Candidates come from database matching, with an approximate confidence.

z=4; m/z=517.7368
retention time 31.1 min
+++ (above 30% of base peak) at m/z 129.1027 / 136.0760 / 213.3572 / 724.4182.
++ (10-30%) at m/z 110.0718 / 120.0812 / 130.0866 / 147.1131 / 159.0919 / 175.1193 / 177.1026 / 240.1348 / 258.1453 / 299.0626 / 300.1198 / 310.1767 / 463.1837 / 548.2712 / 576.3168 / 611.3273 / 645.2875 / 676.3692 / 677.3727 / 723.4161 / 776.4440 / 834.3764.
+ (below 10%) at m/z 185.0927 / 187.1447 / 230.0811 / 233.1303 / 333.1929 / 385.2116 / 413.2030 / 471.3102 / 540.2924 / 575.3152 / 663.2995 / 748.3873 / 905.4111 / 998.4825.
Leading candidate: YPSDISYM[Oxidation]PSYHAHQQK - 99%
Modifications: oxidation on M8
Calculated monoisotopic mass: 2066.9156 Da
Explained intensity: 51%
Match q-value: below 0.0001
Protein match: Friend leukemia integration 1 transcription factor (FLI1, Q01543)
Protein's organism: Homo sapiens
Residues the ladder does not order: Y1-D4, I5-S6, Y7-M8, S10-Y11, H14-Q16
Annotation: 136.0760 = imm Y, 129.1027 = y1-H2O, 548.2712 = y9++, 147.1131 = y1, 300.1198 = internal-PSD, 110.0718 = imm H, 645.2875 = b6-H2O, 130.0866 = y1-NH3, 258.1453 = y2-NH3, 611.3273 = y5, 463.1837 = b4, 748.3873 = y6, 540.2924 = y4, 413.2030 = internal-PSDI, 233.1303 = a2, 663.2995 = b6, 998.4825 = y8

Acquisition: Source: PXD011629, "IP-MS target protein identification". Conditions of this sample: material: SDS-PAGE gel band of immunoprecipitate; treatment: immunoprecipitation with monoclonal antibody; extract: antibody pull-down, in-gel digest. Proteins were digested with trypsin. The method of fragmentation was HCD.